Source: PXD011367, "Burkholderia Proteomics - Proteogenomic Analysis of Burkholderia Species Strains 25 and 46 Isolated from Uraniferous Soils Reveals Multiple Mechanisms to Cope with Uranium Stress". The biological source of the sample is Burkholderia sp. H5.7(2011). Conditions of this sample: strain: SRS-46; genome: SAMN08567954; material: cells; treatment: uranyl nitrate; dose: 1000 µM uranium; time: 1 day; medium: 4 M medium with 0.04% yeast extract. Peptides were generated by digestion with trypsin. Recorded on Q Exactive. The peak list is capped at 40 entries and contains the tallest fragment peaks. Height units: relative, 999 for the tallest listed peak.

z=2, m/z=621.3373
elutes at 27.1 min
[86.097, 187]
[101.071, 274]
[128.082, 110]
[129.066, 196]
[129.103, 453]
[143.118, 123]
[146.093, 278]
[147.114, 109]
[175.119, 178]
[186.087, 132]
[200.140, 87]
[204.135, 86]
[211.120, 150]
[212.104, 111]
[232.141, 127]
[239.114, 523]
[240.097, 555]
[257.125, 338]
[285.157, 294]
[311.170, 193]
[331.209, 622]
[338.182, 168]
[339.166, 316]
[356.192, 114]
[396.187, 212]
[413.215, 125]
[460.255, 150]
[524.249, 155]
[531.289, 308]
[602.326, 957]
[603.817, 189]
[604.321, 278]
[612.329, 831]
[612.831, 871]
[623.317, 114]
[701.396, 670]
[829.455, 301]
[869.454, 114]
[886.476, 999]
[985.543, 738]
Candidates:
1) QQVGQVAAE[Carbamidomethyl]VR: 45%
Peak labels: 886.476 y(8), 602.326 y(5), 612.831 precursor-H2O^2+ isotope, 612.329 precursor-H2O^2+, 985.543 y(9), 701.396 y(6), 240.097 b(2)-NH3, 239.114 b(2)-H2O, 257.125 b(2), 339.166 b(3)-NH3, 531.289 y(4), 829.455 y(7), 285.157 int(QVG), 101.071 a(1), 396.187 b(4)-NH3, 175.119 y(1), 338.182 b(3)-H2O, 524.249 b(5)-NH3, 460.255 y(3), 186.087 int(GQ), 413.215 b(4), 623.317 b(6)-NH3, 869.454 y(8)-NH3, 356.192 b(3)